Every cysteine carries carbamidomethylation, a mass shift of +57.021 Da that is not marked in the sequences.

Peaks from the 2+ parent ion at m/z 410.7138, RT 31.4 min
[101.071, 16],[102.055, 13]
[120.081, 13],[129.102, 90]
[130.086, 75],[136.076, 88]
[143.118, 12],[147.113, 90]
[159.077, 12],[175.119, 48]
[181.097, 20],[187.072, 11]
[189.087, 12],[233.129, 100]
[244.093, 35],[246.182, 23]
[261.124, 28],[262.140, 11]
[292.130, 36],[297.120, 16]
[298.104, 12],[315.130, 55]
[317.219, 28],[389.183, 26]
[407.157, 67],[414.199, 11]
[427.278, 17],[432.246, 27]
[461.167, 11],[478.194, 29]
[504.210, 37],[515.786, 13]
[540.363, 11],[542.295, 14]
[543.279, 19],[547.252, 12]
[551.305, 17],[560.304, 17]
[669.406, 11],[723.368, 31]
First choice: PYQDAVK
Est. probability: 0.99
Alternative assignments: n/a
Mass error: +0.5 ppm; Explained intensity: 80%; Backbone bonds with an ion: 6 of 6; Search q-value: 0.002; From protein: Fusobacterium outer membrane protein family (HMPREF0397_1154, D5RD69); Species: Fusobacterium nucleatum; Measured neutral mass: 819.413 Da; Stretches of unproven order: none
Assignments:
- imm. Q, 101.071
- y1-H2O+, 129.102
- y1-NH3+, 130.086
- imm. Y, 136.076
- y1+, 147.113
- DA-CO internal, 159.077
- DA internal, 187.072
- a2+, 233.129
- QD internal, 244.093
- y2+, 246.182
- b2+, 261.124
- YQ internal, 292.130
- QDA internal, 315.130
- y3+, 317.219
- b3+, 389.183
- YQD internal, 407.157
- QDAV internal, 414.199
- y4+, 432.246
- YQDA internal, 478.194
- b4+, 504.210
- y5-H2O+, 542.295
- y5-NH3+, 543.279
- y5+, 560.304
- y6+, 723.368

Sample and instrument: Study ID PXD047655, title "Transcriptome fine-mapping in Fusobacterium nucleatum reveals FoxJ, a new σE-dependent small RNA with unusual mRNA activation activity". Sampled organism(s): Fusobacterium nucleatum subsp. nucleatum ATCC 23726. Recorded for this sample: strain: ATCC 23726; material: cells; genome: NZ_CP028109.1. The sample was digested using trypsin. Measured on Orbitrap Fusion (HCD).